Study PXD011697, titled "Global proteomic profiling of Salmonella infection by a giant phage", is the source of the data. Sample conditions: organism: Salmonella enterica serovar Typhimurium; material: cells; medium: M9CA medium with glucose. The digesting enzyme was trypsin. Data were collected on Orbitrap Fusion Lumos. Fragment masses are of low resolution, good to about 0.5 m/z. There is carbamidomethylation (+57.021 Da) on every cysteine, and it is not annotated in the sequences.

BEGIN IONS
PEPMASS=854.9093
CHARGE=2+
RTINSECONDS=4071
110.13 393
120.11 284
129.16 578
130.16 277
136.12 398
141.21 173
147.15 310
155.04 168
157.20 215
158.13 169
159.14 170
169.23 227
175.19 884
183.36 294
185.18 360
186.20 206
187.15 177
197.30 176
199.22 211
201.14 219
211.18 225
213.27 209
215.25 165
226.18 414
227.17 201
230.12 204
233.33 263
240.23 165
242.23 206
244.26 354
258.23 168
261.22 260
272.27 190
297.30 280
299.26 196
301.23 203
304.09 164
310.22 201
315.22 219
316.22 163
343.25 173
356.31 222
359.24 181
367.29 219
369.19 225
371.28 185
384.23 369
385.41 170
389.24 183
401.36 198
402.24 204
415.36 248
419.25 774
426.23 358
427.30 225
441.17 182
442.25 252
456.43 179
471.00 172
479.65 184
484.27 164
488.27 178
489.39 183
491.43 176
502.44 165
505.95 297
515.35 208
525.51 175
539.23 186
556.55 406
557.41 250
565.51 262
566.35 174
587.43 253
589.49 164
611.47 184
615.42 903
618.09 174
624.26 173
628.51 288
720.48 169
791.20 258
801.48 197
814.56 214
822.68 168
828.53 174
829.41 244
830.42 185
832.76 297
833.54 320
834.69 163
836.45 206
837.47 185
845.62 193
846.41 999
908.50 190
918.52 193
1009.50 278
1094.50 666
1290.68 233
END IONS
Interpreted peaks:
y1 175.19
y4 502.44
y5 615.42
y8 918.52
y12 1290.68
b3 419.25
b5 589.49
b6 720.48
b10 1094.50
y1-H2O 157.20
y4-H2O 484.27
b3-NH3 402.24
a1 129.16
y2 or b2 304.09
y3 or b3-H2O 401.36
immonium F 120.11
Rank 1: RFDAVMAGMDITPER
How sure: high, 99%
Bonds covered: 7 of 14
Observed mass: 1707.804 Da